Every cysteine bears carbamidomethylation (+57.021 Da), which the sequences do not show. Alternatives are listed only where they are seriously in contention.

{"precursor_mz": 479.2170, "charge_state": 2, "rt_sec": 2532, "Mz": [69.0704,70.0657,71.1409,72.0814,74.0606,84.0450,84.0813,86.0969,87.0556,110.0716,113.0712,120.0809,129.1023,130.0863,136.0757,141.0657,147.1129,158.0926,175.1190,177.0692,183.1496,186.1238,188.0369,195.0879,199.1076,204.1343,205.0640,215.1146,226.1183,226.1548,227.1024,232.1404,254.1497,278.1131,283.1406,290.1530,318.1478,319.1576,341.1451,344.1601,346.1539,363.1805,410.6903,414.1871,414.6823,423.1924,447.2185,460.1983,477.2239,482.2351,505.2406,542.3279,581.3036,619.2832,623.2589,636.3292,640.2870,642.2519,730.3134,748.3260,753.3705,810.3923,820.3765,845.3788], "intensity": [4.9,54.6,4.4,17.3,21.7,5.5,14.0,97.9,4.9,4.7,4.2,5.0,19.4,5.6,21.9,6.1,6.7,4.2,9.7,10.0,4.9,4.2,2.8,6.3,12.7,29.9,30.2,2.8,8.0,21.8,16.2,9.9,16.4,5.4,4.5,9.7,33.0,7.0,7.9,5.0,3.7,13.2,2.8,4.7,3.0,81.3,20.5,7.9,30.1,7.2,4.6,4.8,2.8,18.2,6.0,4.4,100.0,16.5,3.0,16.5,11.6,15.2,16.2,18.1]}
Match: M(ox)GIYNMGR
Match confidence: almost certain, 99%
Modified residues: oxidation on M1
Chemical formula: C39H64N12O12S2
Calculated monoisotopic mass: 956.4208 Da
Mass error: -1.4 ppm
Share of listed intensity explained: 48%
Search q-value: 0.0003
Source protein: TonB-dependent receptor (PBR_1563, D8DTX7)
Organism: Segatella baroniae
Observed mass: 956.419 Da
Residues whose order the peaks leave open: none
Peak annotations: y5 = 640.2870 | imm(L/I) = 86.0969 | b3 = 318.1478 | b2 = 205.0640 | y4 = 477.2239 | imm(Y) = 136.0757 | precursor-CH4SO++ = 447.2185 | b3-CH4SO = 254.1497 | y7 = 810.3923 | y3 = 363.1805 | y6 = 753.3705 | a2 = 177.0692 | y2 = 232.1404 | y1 = 175.1190 | a3 = 290.1530 | y4-NH3 = 460.1983 | b2-CH4SO = 141.0657 | y5-NH3 = 623.2589 | int YN = 278.1131 | imm(N) = 87.0556 | y1-NH3 = 158.0926 | y3-NH3 = 346.1539 | y2-NH3 = 215.1146
Probable second peptide in the scan: IPENWDGK (2+), giving y1 = 147.1129 | y2 = 204.1343 | y4 = 505.2406 | y5 = 619.2832 | y6 = 748.3260 | y7 = 845.3788

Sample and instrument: The origin of the sample is Segatella baroniae B14. Peptides were generated by digestion with trypsin. Instrument used: Q Exactive HF. Fragmentation used: HCD.